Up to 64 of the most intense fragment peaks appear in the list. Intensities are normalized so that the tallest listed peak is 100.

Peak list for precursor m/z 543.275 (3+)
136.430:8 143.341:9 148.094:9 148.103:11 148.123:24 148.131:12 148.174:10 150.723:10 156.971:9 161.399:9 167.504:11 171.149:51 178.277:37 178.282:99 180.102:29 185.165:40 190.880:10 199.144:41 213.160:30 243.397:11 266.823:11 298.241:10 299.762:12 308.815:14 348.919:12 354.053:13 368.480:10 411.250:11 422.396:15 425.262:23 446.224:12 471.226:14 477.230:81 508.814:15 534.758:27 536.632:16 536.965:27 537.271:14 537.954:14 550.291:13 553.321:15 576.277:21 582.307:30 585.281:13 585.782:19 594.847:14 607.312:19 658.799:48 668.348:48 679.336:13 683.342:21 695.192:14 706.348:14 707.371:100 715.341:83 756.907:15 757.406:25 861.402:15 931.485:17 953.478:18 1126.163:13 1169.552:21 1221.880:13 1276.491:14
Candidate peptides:
- VVIM(+15.99)TDADVDGAHIR (99%)
Modified residues: oxidation on M4
Formula: C68H114N20O24S
Cleavages seen: 9 of 14
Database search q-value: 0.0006
Measured neutral mass: 1626.803 Da
Residues the ladder does not order: A7-D8, G11-A12, H13-R15
Fragment annotation:
171.15	a2
199.14	b2
425.26	y3
477.23	y13+++
534.76	y10++
537.27	prec-H2O+++
553.32	y5
576.28	y11-H2O++
585.28	y11++
585.78	y11++ isotope
658.80	y12++
668.35	y6
683.34	y13-CH4SO++
715.34	y13++
861.40	b8
953.48	y9
1169.55	y11

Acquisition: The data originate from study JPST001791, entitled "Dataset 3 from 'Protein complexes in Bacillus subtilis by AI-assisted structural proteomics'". Material from Bacillus subtilis subsp. subtilis str. 168 was analysed. Cells crosslinked in suspension with DSSO, lysed; soluble proteome fractionated by protein SEC into pools; tryptic digestion; crosslinked peptides enriched by SCX and separated by peptide SEC; Orbitrap Fusion Lumos or Q Exactive HF LC-MS/MS. Digestion of the proteins employed trypsin. Spectra from Orbitrap Fusion Lumos.